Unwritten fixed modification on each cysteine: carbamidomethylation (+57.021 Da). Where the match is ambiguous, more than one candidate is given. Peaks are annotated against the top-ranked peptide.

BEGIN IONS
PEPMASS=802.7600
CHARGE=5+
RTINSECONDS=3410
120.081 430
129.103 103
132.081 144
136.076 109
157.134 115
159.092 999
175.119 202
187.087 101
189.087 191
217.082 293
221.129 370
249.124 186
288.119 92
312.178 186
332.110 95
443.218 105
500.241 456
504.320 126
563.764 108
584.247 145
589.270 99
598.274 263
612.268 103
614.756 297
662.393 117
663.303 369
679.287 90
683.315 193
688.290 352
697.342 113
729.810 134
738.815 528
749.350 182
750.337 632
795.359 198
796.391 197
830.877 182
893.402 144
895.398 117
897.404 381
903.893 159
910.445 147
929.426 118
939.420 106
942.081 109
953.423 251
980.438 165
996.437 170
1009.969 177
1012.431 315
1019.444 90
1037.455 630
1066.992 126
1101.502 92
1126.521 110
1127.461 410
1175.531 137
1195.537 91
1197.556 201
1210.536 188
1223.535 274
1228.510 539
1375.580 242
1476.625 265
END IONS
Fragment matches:
- y(1) +R, 175.119
- y(2) +H, 312.178
- y(3) +M, 443.218
- y(4) +G, 500.241
- y(5) +Y, 663.303
- y(7) +FS, 897.404
- y(8) +D, 1012.431
- y(9) +D, 1127.461
- y(10) +T, 1228.510
- y(10)^2, 614.756
- y(11) +F, 1375.580
- y(11)^2, 688.290
- y(12) +T, 1476.625
- y(12)^2, 738.815
- y(13)^2 +I, 795.359
- y(14)^2 +A, 830.877
- y(15)^2 +E, 895.398
- y(24)^3, 929.426
- b(6), 750.337
- y(11)-H2O^2, 679.287
- y(12)-H2O^2, 729.810
- internal SE-CO, 189.087
- internal SE, 217.082
- internal TF-CO, 221.129
- internal TF, 249.124
- internal SEA, 288.119
- internal TDD, 332.110
- internal PSFHD, 584.247
- internal PSFHDV, 683.315
- imm(F), 120.081
- imm(Y), 136.076
- imm(W), 159.092
Match: (ac)-SETKFDSGSGWPSFHDVINSEAITFTDDFSYGMHR
Certainty: 0.85
Also possible: none of these [0.15]
Modifications: acetylation on the N-terminus
Elemental formula: C178H249N45O60S
Precursor error: +2.5 ppm
From protein: Methionine-R-sulfoxide reductase B3 (MSRB3, Q8IXL7)
Residues: 96-130

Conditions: In terms of species, the sample is from Homo sapiens. Proteins were proteolysed with trypsin. Which fragmentation method? HCD.